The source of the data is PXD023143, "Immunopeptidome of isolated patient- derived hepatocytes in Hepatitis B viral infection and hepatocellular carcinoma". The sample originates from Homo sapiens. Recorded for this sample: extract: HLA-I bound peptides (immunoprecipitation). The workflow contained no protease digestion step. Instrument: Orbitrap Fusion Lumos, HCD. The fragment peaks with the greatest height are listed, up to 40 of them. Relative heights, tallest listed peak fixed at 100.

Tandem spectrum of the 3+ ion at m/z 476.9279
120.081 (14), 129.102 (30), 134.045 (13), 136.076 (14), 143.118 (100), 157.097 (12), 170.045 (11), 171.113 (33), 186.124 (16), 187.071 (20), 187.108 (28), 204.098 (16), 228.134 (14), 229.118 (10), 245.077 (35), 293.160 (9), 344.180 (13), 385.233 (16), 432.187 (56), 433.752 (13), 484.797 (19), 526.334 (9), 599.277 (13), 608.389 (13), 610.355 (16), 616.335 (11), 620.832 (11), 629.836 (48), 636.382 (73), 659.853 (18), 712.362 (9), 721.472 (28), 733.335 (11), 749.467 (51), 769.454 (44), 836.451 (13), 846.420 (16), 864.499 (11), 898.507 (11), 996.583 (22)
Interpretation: AVGGLGKLGKDAVED
Reliability: 90%
PTMs: none
Formula: C61H105N17O22
Theoretical neutral mass: 1427.7620 Da
Share of listed intensity explained: 33%
Backbone bonds with an ion: 6 of 14
Organism: Homo sapiens
Precursor neutral mass: 1427.762 Da
Residues the ladder does not order: A1-V2, G4-K7, G9-D11, A12-E14
Identified fragments: 134.045 y1 | 143.118 a2 | 171.113 b2 | 228.134 b3 | 245.077 y2-H2O | 620.832 y13-H2O++ | 629.836 y13++ | 733.335 y7 | 846.420 y8 | 996.583 b11